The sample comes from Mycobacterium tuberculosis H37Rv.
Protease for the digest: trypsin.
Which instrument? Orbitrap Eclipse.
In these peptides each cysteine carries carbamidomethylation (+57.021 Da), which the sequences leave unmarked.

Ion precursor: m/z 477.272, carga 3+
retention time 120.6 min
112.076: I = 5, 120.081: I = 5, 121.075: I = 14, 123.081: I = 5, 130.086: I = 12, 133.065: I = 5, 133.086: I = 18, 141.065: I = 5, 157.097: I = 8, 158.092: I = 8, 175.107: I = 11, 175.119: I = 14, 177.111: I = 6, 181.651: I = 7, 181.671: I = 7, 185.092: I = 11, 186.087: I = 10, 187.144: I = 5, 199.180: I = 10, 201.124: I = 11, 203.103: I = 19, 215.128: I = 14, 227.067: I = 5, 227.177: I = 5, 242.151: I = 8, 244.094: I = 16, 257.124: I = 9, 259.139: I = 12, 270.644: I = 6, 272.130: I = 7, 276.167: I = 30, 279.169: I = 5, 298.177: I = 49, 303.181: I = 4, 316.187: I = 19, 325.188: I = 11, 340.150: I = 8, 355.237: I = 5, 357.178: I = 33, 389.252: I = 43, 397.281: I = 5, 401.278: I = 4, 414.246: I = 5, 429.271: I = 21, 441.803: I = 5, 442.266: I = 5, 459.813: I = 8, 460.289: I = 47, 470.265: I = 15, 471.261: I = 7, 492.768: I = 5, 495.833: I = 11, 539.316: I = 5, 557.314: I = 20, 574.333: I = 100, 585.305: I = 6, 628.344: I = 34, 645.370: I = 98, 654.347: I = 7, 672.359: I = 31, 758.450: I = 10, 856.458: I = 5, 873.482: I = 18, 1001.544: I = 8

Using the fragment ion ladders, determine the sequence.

Precursor m/z 477.272, charge 3+, neutral mass 1428.794 Da.

From a start of water plus a proton (19.018), the y ions read from the C-terminal end:
y1 175.119: +156.101 = R
y2 276.167: +101.048 = T
y3 389.252: +113.085 = L/I
y4 460.289: +71.037 = A
y5 574.333: +114.044 = N
y6 645.370: +71.037 = A
y7 758.450: +113.080 = L/I
y8 873.482: +115.032 = D
y9 1001.544: +128.062 = Q
Step from the final y ion to the whole peptide (MH+): 428.26 = residues left unassigned

b series, N-terminal end first, starting from the mass of a proton (1.007):
b2 203.103: +202.096 = a gap (could be A + M, or T + T, in either order)
b3 316.187: +113.084 = L/I
b4 429.271: +113.084 = L/I
b6 672.359: +243.088 = a gap (could be D + Q, or E + N, or G + W, in either order)

So far the sequence reads [gap 202.096]LLQDLANALTR, with masses in place of the unread parts. Any L could be I.

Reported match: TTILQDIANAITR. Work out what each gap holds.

TT accounts for the 202.096 gap (calc. 202.095).
The whole peptide comes to 1428.794 Da, against 1428.794 measured.

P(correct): 99%
Fragment assignments: 574.333 [y5]; 645.370 [y6]; 298.177 [b3-H2O]; 460.289 [y4]; 389.252 [y3]; 628.344 [y6-NH3]; 357.178 [internal-LQD]; 672.359 [b6]; 276.167 [y2]; 429.271 [b4]; 316.187 [b3]; 203.103 [b2]; 873.482 [y8]; 244.094 [internal-QD]; 470.265 [internal-ILQD]; 175.119 [y1]; 259.139 [y2-NH3]; 185.092 [b2-H2O]; 175.107 [a2]; 199.180 [internal-IL-CO]; 186.087 [internal-AN]; 758.450 [y7]; 257.124 [internal-ANA]; 158.092 [y1-NH3]; 242.151 [internal-LQ]; 1001.544 [y9]; 654.347 [b6-H2O]; 227.177 [internal-IL]; 539.316 [b5-H2O]; 355.237 [internal-ILQ]; 856.458 [y8-NH3]; 401.278 [a4]